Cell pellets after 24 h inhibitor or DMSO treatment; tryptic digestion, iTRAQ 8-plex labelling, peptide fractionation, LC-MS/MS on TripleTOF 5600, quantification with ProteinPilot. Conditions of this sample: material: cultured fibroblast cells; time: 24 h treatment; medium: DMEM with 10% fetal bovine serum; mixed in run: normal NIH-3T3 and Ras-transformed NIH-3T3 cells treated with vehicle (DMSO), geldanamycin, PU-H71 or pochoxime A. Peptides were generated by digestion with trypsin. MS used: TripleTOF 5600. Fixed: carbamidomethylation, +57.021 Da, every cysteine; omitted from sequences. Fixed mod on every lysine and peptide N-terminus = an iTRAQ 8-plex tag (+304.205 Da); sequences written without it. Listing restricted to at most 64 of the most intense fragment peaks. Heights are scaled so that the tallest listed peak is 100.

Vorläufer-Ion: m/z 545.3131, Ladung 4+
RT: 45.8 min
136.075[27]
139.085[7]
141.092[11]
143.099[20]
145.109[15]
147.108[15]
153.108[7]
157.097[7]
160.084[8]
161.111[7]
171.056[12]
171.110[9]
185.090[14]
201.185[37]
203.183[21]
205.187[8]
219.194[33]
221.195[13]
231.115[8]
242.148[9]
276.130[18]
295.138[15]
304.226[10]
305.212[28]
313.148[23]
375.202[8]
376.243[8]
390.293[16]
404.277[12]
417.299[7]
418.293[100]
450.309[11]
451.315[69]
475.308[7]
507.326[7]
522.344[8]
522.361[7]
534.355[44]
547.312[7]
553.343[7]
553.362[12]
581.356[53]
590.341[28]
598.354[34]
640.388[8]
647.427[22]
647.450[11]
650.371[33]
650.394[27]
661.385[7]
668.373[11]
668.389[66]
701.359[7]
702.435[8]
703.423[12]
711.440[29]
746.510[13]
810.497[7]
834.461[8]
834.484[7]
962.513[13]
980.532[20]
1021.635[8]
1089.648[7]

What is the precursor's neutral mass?
It is 2177.223 Da, since (m/z − 1.00728) × 4 gives that value.

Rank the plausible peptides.
LYSPSQIGAFVLM(ox)K
Estimated confidence: high, 99%

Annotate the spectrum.
- y1, 451.315
- y2, 598.354
- y3, 711.440
- y4, 810.497
- b1, 418.293
- b2, 581.356
- b3, 668.389
- b6, 980.532
- y2-CH4SO, 534.355
- y7-CH4SO, 1021.635
- b3-H2O, 650.371
- b5-H2O, 834.461
- b6-H2O, 962.513
- a2, 553.362
- a3, 640.388
- internal-SP-CO, 157.097
- internal-IG, 171.110
- internal-SP, 185.090
- internal-QI, 242.148
- internal-PSQ-H2O, 295.138
- internal-PSQ, 313.148
- internal-GAFV, 375.202
- immonium Y, 136.075
- cleaved tag, 305.212

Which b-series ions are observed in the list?
b1, b2, b3 and b6.